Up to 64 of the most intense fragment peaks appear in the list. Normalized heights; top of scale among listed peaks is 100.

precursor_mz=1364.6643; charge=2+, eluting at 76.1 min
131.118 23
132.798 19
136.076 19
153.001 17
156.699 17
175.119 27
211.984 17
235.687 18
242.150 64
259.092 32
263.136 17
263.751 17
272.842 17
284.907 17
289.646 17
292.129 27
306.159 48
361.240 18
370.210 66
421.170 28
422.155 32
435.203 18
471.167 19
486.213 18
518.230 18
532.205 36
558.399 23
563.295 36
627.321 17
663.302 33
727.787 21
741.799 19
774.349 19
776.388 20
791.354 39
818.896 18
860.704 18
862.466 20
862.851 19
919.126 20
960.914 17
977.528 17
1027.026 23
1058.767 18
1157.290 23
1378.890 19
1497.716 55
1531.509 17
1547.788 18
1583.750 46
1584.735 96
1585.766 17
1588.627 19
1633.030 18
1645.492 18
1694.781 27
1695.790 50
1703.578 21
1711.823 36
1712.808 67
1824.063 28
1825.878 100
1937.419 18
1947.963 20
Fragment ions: 136.076 [imm Y], 175.119 [y1], 242.150 [b2], 306.159 [y2], 370.210 [b3], 421.170 [QYE internal], 422.155 [YEE internal], 435.203 [y3], 563.295 [y4], 791.354 [b6], 1583.750 [y13], 1694.781 [y14-NH3], 1695.790 [y14-NH3 13C], 1711.823 [y14]
Interpretation: LQQYEEIIQSTEEFENALKEMR
Certainty: strong
Precursor error: +2.9 ppm; Bond coverage: 9 of 21; Precursor neutral mass: 2727.314 Da; Order taken from the database: L1-Q2, Y4-E6, S10-L18

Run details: Material from Homo sapiens was analysed. The sample: clinical group: histologically normal; time: fetal; material: ovary; extract: basic reversed-phase peptide fractionation; method: basic reversed-phase fractionation, LTQ Orbitrap Elite; fraction: 23. The sample was digested using trypsin. Peptide fragmentation: HCD.